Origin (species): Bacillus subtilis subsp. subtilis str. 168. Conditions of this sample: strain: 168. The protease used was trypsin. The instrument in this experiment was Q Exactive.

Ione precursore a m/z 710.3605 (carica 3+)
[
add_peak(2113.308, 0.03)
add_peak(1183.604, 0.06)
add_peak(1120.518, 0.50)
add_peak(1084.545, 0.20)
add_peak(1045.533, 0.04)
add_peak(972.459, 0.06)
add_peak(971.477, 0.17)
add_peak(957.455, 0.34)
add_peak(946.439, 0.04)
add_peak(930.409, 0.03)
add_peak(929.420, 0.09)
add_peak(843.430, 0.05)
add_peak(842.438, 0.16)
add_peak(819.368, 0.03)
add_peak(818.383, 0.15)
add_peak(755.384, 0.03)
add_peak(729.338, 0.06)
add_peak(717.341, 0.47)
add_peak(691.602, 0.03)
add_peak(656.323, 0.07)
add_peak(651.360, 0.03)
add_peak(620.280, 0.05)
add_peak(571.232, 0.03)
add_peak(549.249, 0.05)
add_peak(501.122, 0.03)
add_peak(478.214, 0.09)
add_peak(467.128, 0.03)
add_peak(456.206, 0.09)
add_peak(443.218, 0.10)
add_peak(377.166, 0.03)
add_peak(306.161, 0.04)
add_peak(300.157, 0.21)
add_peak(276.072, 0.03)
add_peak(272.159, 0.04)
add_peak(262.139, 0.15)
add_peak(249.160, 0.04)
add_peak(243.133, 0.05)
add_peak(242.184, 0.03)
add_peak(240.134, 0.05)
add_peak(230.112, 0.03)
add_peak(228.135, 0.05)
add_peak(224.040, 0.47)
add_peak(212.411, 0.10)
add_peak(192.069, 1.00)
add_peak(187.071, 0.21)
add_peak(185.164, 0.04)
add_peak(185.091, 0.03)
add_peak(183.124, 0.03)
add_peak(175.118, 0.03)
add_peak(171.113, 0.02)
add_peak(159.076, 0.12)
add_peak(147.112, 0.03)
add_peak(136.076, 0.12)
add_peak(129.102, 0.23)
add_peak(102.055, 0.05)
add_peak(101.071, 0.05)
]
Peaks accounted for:
| m/z | ion |
|---|---|
| 147.112 | y1+ +K |
| 262.139 | y2+ +D |
| 377.166 | y3+ +D |
| 478.214 | y4+ +T |
| 549.249 | y5+ +A |
| 620.280 | y6+ +A |
| 717.341 | y7+ +P |
| 818.383 | y8+ +T |
| 946.439 | y9+ +Q |
| 1045.533 | y10+ +V |
| 242.184 | b2+ +LK |
| 729.338 | b6+ |
| 842.438 | b7+ +L |
| 971.477 | b8+ +E |
| 1084.545 | b9+ +L |
| 1183.604 | b10+ +V |
| 755.384 | b13++ +QTP |
| 129.102 | y1-H2O+ |
| 929.420 | y9-NH3+ |
| 240.134 | PAA internal |
| 456.206 | PAATD internal |
| 571.232 | PAATDD internal |
| 101.071 | imm(Q) |
| 102.055 | imm(E) |
Matches:
- LKEENDLELVQTPAATDDK (very strong)
Mods: none; Calculated mass: 2128.0536 Da; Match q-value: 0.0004; From protein: Lichenan permease IIC component (licC, P46317); Species: Bacillus subtilis; Precursor neutral mass: 2128.060 Da